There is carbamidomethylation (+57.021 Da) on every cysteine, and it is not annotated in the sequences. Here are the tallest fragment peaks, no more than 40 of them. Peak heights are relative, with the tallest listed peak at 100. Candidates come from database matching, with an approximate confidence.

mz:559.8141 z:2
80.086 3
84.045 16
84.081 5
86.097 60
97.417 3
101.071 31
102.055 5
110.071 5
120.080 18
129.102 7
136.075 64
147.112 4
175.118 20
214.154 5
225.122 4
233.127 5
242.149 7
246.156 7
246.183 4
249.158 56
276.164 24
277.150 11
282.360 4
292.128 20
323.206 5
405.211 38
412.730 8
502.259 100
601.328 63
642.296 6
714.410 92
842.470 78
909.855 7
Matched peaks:
y1 +R 175.118
y2 +T 276.164
y4 +PE 502.259
y5 +V 601.328
y7 +QI 842.470
b2 +LY 277.150
b3 +Q 405.211
b6 +IVP 714.410
y7-H2O++ 412.730
a2 249.158
internal-QI-CO 214.154
internal-QI 242.149
internal-YQ 292.128
immonium E-H2O 84.045
immonium L/I 86.097
immonium Q 101.071
immonium E 102.055
immonium Y 136.075
Possible sequences: {"LYQIVPETR": 0.99}
Chemical formula: C51H83N13O15 | Monoisotopic mass: 1117.6132 Da | Error: +0.4 ppm | Explained intensity: 89% | Bonds covered: 7 of 8 | Precursor neutral mass: 1117.614 Da | Residues whose order the peaks leave open: L1-Y2

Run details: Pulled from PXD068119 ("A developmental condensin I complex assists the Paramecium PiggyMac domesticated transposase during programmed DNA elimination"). The analysed material came from Paramecium tetraurelia. The study asks how the Paramecium PiggyMac (Pgm) domesticated transposase and its PgmL partners are targeted during programmed DNA elimination. Proximity labelling proteomes of Pgm and PgmL4a revealed condensin I subunits, and immunoprecipitations of a developmental condensin tested its physical links to the cleavage machinery. Digestion enzyme: trypsin. Spectra were acquired on timsTOF Pro 2.